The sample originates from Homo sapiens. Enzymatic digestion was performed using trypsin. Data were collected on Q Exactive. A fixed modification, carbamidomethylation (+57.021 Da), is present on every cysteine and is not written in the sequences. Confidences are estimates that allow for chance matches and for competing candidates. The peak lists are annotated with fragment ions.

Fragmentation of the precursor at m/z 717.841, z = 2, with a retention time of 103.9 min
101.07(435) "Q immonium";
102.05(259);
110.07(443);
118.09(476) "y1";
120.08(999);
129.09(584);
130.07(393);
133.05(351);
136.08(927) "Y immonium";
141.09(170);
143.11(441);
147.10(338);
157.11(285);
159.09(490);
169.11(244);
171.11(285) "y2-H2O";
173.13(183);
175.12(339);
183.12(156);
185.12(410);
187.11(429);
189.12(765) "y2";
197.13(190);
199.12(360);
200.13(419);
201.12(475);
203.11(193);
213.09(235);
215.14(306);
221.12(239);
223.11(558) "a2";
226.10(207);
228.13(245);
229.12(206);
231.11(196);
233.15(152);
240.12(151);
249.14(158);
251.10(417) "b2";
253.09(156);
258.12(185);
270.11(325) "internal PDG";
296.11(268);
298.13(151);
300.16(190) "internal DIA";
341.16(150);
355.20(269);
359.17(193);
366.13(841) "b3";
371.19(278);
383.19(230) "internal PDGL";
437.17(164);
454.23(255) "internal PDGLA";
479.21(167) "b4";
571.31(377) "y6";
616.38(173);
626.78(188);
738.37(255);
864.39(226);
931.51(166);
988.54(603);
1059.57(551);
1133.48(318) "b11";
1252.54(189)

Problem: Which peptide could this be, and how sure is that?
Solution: SYDIAQDAPDGLAV
Assignment confidence: 0.99